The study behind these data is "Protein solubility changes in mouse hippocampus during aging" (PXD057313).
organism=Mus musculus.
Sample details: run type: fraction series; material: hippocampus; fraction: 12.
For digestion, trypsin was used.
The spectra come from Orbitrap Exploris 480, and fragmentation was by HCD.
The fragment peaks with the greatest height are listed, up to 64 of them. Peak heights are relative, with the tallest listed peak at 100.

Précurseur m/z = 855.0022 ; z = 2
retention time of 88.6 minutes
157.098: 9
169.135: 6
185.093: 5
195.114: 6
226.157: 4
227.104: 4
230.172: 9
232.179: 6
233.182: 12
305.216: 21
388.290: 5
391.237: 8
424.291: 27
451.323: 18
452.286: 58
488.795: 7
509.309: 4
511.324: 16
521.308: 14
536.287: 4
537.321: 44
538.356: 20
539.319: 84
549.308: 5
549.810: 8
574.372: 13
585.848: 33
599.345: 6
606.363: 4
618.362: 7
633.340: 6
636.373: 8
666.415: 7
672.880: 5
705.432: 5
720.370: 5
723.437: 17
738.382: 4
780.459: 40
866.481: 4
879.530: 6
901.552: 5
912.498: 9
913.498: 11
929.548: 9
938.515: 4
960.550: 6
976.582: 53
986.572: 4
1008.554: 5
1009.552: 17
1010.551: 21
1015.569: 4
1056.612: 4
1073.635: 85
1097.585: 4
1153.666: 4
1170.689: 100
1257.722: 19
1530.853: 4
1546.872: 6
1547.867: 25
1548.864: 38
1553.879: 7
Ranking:
1) (tmtpro)-FSPPPVGGQSK(tmtpro) (almost certain, 99%)
Modified residues: a TMTpro tag on the N-terminus and a TMTpro tag on K11
Calculated monoisotopic mass: 1707.9805 Da
Cleavages seen: 10 of 10
Source protein: Protein TANC2 (Tanc2, A2A690)
Residues: 1520-1530
Labelled peaks:
157.098 int VG
185.093 int SP
195.114 int PP
305.216 intact tag
391.237 int PPPV
424.291 a1
451.323 y1
452.286 b1
488.795 y7(2+)
511.324 a2
521.308 b2-H2O
536.287 int PPVGGQ
537.321 y8(2+)
538.356 y2
539.319 b2
585.848 y9(2+)
618.362 b3-H2O
636.373 b3
666.415 y3
705.432 y4-H2O
723.437 y4
780.459 y5
879.530 y6
901.552 a6
929.548 b6
976.582 y7
986.572 b7
1056.612 y8-NH3
1073.635 y8
1153.666 y9-NH3
1170.689 y9
1257.722 y10